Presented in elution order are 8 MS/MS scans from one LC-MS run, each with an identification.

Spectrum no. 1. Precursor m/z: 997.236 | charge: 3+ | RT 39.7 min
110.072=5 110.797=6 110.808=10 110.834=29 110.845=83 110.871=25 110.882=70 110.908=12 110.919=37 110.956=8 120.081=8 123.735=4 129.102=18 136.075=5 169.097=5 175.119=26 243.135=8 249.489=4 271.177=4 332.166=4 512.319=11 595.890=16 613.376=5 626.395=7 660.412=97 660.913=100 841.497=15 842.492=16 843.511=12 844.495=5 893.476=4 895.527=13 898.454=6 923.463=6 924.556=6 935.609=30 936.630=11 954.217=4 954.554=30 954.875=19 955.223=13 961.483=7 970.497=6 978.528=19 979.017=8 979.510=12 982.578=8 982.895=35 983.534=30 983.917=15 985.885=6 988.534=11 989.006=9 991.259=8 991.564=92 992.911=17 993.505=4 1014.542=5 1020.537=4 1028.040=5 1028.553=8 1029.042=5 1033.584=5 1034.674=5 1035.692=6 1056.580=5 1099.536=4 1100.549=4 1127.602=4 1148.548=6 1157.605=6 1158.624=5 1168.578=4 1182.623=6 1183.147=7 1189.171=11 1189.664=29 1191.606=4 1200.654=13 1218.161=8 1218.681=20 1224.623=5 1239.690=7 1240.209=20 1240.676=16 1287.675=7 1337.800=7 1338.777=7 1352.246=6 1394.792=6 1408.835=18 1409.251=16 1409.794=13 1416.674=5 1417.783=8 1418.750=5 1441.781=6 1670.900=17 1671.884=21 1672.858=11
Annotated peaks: 175.12 (y1); 626.40 (y6); 935.61 (y9); 1034.67 (y10); 595.89 (y11(2+)); 660.41 (y12(2+)); 895.53 (y17(2+)); 1033.58 (y19(2+)); 1189.17 (y22(2+)); 1239.69 (y23(2+)); 954.22 (y26(3+)); 243.14 (b2); 512.32 (b4); 613.38 (b5); 924.56 (b8); 1200.65 (b10); 1441.78 (b12); 1670.90 (b15); 978.53 (b17(2+)); 1028.04 (b18(2+)); 1218.16 (b22(2+)); 271.18 (y2-NH3); 991.56 (precursor-NH3(3+)); 120.08 (F immonium); 660.91 (y12(2+)+i); 1189.66 (y22(2+)+i)
Proposed peptide: ELLRTPTLFELQGGDERVPVIAPAVIR
Confidence: 99%
Calculated monoisotopic mass: 2988.6760 Da; Source protein: Uncharacterized protein (Amuc_1843, B2UN49); Neutral mass: 2988.686 Da

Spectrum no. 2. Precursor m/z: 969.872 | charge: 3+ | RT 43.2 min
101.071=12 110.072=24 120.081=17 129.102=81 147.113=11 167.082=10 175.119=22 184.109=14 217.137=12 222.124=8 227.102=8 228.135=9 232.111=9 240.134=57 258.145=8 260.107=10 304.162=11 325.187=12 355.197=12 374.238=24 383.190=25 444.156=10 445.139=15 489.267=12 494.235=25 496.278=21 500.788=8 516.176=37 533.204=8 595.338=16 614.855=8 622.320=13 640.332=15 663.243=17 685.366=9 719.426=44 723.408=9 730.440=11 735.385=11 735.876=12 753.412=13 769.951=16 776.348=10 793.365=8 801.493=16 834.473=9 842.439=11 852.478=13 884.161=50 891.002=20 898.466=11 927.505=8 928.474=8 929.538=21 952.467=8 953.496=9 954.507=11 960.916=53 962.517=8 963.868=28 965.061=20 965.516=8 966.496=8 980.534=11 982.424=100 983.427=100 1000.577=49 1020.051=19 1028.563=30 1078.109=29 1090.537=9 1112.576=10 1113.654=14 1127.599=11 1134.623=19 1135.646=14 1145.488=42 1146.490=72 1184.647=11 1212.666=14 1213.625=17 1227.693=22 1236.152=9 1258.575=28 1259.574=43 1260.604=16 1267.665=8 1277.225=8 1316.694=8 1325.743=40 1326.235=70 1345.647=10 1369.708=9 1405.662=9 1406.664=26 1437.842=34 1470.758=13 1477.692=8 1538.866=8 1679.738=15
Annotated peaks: 147.11 (y1); 374.24 (y4); 489.27 (y5); 730.44 (y7); 801.49 (y8); 929.54 (y9); 1000.58 (y10); 500.79 (y10(2+)); 1113.65 (y11); 1227.69 (y12); 1437.84 (y14); 719.43 (y14(2+)); 1538.87 (y15); 769.95 (y15(2+)); 891.00 (y18(2+)); 1028.56 (y20(2+)); 1078.11 (y21(2+)); 1134.62 (y22(2+)); 1212.67 (y24(2+)); 1277.23 (y25(2+)); 1325.74 (y26(2+)); 884.16 (y26(3+)); 258.15 (b2); 355.20 (b3); 640.33 (b6); 753.41 (b7); 852.48 (b8); 980.53 (b9); 1127.60 (b10); 1184.65 (b11); 1369.71 (b13); 685.37 (b13(2+)); 1470.76 (b14); 735.88 (b14(2+)); 954.51 (b18(2+)); 1267.67 (b24(2+)); 129.10 (y1-H2O); 1020.05 (y20-NH3(2+)); 240.13 (b2-H2O); 622.32 (b6-H2O); 834.47 (b8-H2O); 962.52 (b9-H2O); 963.87 (precursor-H2O(3+)); 228.14 (int AGV); 325.19 (int PLN); 383.19 (int PEGV); 496.28 (int PEGVI); 101.07 (Q immonium); 120.08 (F immonium); 1326.24 (y26(2+)+i)
Proposed peptide: EKPEGVIVQFGGQTPLNIAQALKDAGVK
Confidence: 99%
Calculated monoisotopic mass: 2906.5866 Da; Neutral mass: 2906.594 Da

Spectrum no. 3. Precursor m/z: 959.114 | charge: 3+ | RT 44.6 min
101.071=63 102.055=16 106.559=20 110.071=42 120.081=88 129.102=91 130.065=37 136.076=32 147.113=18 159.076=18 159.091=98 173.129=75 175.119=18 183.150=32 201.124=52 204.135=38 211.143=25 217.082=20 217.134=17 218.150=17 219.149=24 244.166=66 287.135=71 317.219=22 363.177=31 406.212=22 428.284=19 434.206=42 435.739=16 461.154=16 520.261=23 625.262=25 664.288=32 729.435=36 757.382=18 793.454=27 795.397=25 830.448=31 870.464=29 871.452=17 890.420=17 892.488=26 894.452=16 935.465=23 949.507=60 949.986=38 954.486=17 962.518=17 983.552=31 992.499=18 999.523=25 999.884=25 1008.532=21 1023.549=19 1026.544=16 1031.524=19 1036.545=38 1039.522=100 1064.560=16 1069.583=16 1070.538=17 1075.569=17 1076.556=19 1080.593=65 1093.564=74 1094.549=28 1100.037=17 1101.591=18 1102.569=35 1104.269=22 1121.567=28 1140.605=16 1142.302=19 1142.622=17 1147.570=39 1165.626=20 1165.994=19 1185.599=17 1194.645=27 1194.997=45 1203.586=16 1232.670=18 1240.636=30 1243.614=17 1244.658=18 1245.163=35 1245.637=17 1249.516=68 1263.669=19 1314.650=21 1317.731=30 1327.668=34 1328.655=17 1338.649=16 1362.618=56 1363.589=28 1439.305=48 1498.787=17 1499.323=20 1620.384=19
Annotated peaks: 147.11 (y1); 204.14 (y2); 317.22 (y3); 729.44 (y8); 892.49 (y9); 949.51 (y10); 1036.55 (y11); 1093.56 (y12); 1240.64 (y13); 1327.67 (y14); 757.38 (y15(2+)); 664.29 (b5); 1249.52 (b10); 625.26 (b10(2+)); 1362.62 (b11); 129.10 (y1-H2O); 1075.57 (y12-H2O); 1076.56 (y12-NH3); 102.06 (E immonium); 110.07 (H immonium); 120.08 (F immonium); 136.08 (Y immonium); 159.09 (W immonium)
Proposed peptide: YICHFPETEEIWSFGSGYGGNALLGK
Confidence: 90%
Calculated monoisotopic mass: 2874.3323 Da; Source protein: Phosphoenolpyruvate carboxykinase [GTP] (pckG, B2URF0); Neutral mass: 2874.320 Da

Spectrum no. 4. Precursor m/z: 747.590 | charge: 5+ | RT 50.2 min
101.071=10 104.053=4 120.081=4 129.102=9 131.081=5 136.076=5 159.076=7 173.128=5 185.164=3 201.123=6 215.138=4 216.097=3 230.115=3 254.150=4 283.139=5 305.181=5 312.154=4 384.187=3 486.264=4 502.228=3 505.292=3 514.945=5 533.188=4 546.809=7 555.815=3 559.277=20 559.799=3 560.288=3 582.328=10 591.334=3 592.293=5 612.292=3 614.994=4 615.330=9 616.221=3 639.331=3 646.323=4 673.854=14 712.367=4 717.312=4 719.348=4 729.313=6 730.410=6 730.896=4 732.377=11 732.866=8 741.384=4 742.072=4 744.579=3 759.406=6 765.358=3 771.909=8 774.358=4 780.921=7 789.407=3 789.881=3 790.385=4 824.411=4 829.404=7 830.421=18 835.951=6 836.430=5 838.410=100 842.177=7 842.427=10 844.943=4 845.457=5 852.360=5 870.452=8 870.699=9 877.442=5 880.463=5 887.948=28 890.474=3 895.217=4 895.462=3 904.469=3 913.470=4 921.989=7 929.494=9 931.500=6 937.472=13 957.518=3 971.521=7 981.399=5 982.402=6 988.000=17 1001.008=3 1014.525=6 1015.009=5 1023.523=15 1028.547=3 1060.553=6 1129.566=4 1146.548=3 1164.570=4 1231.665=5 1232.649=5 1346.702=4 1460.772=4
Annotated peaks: 305.18 (y3); 1164.57 (y10); 639.33 (y11(2+)); 732.38 (y12(2+)); 789.88 (y13(2+)); 838.41 (y14(2+)); 559.28 (y14(3+)); 887.95 (y15(2+)); 592.29 (y15(3+)); 937.47 (y16(2+)); 988.00 (y17(2+)); 1023.52 (y18(2+)); 159.08 (b2); 502.23 (b5); 971.52 (b9); 486.26 (b9(2+)); 559.80 (b10(2+)); 1231.67 (b11); 1346.70 (b12); 673.85 (b12(2+)); 730.41 (b13(2+)); 780.92 (b14(2+)); 844.94 (b15(2+)); 880.46 (b16(2+)); 129.10 (y1-H2O); 201.12 (y4-NH3(2+)); 1146.55 (y10-H2O); 829.40 (y14-H2O(2+)); 1014.53 (y18-H2O(2+)); 1015.01 (y18-NH3(2+)); 1129.57 (y20-NH3(2+)); 771.91 (b14-H2O(2+)); 835.95 (b15-H2O(2+)); 836.43 (b15-NH3(2+)); 921.99 (b17-H2O(2+)); 131.08 (a2); 215.14 (int LT); 216.10 (int SQ); 230.12 (int TQ); 312.15 (int VPD); 101.07 (Q immonium); 120.08 (F immonium); 790.39 (y13(2+)+i)
Proposed peptide: ASSQQLVTRFLDLTQATVVPDWLECDRDKLTGK
Confidence: 99%
Calculated monoisotopic mass: 3732.9145 Da; Source protein: Small ribosomal subunit protein uS4 (rpsD, B2UNG3); Neutral mass: 3732.914 Da

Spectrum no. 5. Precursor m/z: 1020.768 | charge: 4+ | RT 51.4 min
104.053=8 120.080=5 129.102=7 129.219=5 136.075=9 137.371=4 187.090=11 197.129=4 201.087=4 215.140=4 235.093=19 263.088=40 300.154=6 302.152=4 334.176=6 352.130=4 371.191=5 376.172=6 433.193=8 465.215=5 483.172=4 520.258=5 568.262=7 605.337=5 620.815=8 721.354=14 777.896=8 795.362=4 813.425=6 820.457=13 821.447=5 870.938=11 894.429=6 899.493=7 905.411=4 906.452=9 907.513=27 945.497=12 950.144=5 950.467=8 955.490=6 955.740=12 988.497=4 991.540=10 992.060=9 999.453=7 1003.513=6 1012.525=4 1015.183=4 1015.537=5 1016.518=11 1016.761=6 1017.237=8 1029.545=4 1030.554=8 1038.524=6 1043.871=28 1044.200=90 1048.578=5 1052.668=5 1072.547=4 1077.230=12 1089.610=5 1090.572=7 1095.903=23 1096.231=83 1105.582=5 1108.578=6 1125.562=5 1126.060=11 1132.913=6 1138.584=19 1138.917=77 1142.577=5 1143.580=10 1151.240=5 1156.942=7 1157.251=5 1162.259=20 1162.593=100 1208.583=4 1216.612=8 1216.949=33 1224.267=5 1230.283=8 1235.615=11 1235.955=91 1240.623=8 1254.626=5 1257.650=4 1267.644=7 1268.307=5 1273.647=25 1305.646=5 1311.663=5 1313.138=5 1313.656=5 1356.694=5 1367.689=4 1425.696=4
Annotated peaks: 945.50 (y17(2+)); 1125.56 (y21(2+)); 950.14 (y26(3+)); 1043.87 (y29(3+)); 1095.90 (y31(3+)); 1138.58 (y32(3+)); 1162.26 (y33(3+)); 1235.62 (y35(3+)); 263.09 (b2); 376.17 (b3); 433.19 (b4); 795.36 (b7); 1216.61 (b23(2+)); 1313.66 (b13-H2O); 235.09 (a2); 1016.52 (precursor-NH3(4+)); 302.15 (int MIG); 334.18 (int IGY); 465.22 (int MIGY); 104.05 (M immonium); 120.08 (F immonium); 136.08 (Y immonium); 1016.76 (precursor-NH3(4+)+i); 1044.20 (y29(3+)+i); 1096.23 (y31(3+)+i); 1126.06 (y21(2+)+i)
Proposed peptide: MMIGYAQGVPAIVERVDAACDKLGLPRDNAFMNSTLGR
Confidence: 90%
Calculated monoisotopic mass: 4079.0213 Da; Source protein: Nickel-dependent hydrogenase large subunit (Amuc_2129, B2UPR0); Neutral mass: 4079.043 Da

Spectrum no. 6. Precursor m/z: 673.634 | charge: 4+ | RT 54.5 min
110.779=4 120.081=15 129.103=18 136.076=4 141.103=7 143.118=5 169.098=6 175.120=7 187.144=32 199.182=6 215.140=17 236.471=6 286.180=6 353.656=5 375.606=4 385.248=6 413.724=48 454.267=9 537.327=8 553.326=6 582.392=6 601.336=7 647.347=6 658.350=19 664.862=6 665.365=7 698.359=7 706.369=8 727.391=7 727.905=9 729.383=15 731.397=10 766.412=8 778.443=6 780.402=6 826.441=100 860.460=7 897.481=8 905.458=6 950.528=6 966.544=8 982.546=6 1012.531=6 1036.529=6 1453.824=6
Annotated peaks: 175.12 (y1); 601.34 (y5); 658.35 (y6); 729.38 (y7); 826.44 (y8); 413.72 (y8(2+)); 1012.53 (y10); 215.14 (b2); 286.18 (b3); 1453.82 (b14); 727.39 (b14(2+)); 454.27 (b5-H2O); 553.33 (b6-H2O); 187.14 (a2); 141.10 (int PA-CO); 169.10 (int PA)
Proposed peptide: TIASVVVEALRQEGLLSVPAGPETVR
Confidence: 90%
Calculated monoisotopic mass: 2690.4967 Da; Source protein: Acetylornithine and succinylornithine aminotransferase (Amuc_0872, B2UQH0); Neutral mass: 2690.507 Da

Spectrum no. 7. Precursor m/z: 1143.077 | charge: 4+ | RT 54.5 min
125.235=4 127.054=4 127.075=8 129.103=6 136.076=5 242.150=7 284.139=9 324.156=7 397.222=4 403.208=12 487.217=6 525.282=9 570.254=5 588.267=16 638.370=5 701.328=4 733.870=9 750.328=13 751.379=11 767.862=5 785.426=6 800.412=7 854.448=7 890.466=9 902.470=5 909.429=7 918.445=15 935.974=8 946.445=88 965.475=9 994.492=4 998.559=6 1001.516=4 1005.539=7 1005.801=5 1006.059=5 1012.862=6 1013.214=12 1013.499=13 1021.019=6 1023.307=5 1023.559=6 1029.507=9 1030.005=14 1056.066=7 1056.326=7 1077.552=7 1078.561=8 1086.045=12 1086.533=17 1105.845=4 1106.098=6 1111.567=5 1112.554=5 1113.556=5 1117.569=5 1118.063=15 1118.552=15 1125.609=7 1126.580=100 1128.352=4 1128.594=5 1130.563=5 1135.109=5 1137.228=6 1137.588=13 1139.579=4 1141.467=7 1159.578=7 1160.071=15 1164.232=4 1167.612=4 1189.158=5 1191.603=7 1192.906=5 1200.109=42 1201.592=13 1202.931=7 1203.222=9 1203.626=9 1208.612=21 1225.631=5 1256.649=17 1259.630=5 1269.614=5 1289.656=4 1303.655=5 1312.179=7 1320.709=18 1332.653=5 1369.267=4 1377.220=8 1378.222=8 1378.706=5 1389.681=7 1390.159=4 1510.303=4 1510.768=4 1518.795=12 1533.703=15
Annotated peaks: 403.21 (y4); 733.87 (y13(2+)); 854.45 (y16(2+)); 935.97 (y17(2+)); 1021.02 (y19(2+)); 1126.58 (y21(2+)); 751.38 (y21(3+)); 1200.11 (y22(2+)); 800.41 (y22(3+)); 1256.65 (y23(2+)); 1377.22 (y25(2+)); 1518.80 (y27(2+)); 1012.86 (y27(3+)); 1208.61 (y32(3+)); 750.33 (b6); 946.45 (b8); 1269.61 (b11); 1533.70 (b13); 965.48 (b16(2+)); 1029.51 (b17(2+)); 1086.05 (b18(2+)); 1159.58 (b19(2+)); 1389.68 (b36(3+)); 1117.57 (y21-H2O(2+)); 1118.06 (y21-NH3(2+)); 1191.60 (y22-NH3(2+)); 1312.18 (y24-NH3(2+)); 1510.30 (y27-NH3(2+)); 918.45 (a8); 242.15 (int LQ); 284.14 (int PW); 324.16 (int PPE); 397.22 (int PWL); 487.22 (int PPEY); 525.28 (int PWLQ); 588.27 (int PPEYT); 638.37 (int PWLQL); 136.08 (Y immonium); 1030.01 (b17(2+)+i); 1160.07 (b19(2+)+i)
Proposed peptide: RMDFEAPVPPEYTPWLQLFPNGLYGAIPELRPVQEDGGRN
Confidence: 90%
Calculated monoisotopic mass: 4568.2587 Da; Source protein: Pseudouridine synthase (Amuc_0008, B2UL66); Neutral mass: 4568.279 Da

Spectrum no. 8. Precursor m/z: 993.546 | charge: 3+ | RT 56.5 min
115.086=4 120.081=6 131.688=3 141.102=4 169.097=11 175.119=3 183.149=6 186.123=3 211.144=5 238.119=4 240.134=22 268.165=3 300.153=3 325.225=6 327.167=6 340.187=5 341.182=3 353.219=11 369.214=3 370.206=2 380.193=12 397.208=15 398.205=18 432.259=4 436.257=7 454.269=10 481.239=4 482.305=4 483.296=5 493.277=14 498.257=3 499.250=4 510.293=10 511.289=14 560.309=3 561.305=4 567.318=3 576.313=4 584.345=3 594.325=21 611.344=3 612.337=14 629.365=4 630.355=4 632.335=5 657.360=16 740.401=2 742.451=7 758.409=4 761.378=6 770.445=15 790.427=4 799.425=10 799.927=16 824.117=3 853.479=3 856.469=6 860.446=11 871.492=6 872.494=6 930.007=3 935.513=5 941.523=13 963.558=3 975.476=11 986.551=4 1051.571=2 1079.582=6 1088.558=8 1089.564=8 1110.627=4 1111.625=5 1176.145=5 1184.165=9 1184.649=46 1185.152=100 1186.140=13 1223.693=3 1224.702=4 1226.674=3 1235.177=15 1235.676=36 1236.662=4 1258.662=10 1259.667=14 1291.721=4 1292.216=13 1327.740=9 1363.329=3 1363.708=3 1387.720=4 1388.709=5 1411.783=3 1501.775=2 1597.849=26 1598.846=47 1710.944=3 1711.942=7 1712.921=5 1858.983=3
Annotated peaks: 175.12 (y1); 432.26 (y3); 561.31 (y4); 632.34 (y5); 761.38 (y6); 860.45 (y7); 975.48 (y8); 1088.56 (y9); 1258.66 (y11); 1387.72 (y12); 1597.85 (y14); 799.43 (y14(2+)); 1710.94 (y15); 1184.17 (y21(2+)); 327.17 (b4); 398.21 (b5); 511.29 (b6); 612.34 (b7); 790.43 (y14-H2O(2+)); 238.12 (b3-H2O); 380.19 (b5-H2O); 493.28 (b6-H2O); 594.33 (b7-H2O); 370.21 (a5); 483.30 (a6); 584.35 (a7); 240.13 (int PAA); 268.17 (int PLG); 300.15 (int LGE); 340.19 (int PLE); 341.18 (int TPAA); 353.22 (int PAAL); 369.21 (int TPLG); 397.21 (int PLGE); 454.27 (int PAALT); 510.29 (int PLGEL); 657.36 (int PLGELF); 120.08 (F immonium); 799.93 (y14(2+)+i); 1089.56 (y9+i); 1259.67 (y11+i); 1598.85 (y14+i); 1711.94 (y15+i)
Proposed peptide: GTPAALTPLGELFLPLEGLIDVEAEKER
Confidence: 99%
Calculated monoisotopic mass: 2977.6012 Da; Source protein: Valine--tRNA ligase (valS, B2UMS7); Neutral mass: 2977.616 Da

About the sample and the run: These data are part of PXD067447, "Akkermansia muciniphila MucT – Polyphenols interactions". The sample material stems from Akkermansia muciniphila ATCC BAA-835. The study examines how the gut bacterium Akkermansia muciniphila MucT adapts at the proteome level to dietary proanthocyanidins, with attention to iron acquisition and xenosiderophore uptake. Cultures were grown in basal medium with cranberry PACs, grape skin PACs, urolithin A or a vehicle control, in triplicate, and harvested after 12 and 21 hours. Experimental condition: strain: MucT (ATCC BAA-835); material: cells; medium: basal medium; treatment: vehicle control; time: 12 h. The proteins were cleaved with trypsin. Mass spectrometer: Orbitrap Exploris 480. Fragmentation method: HCD.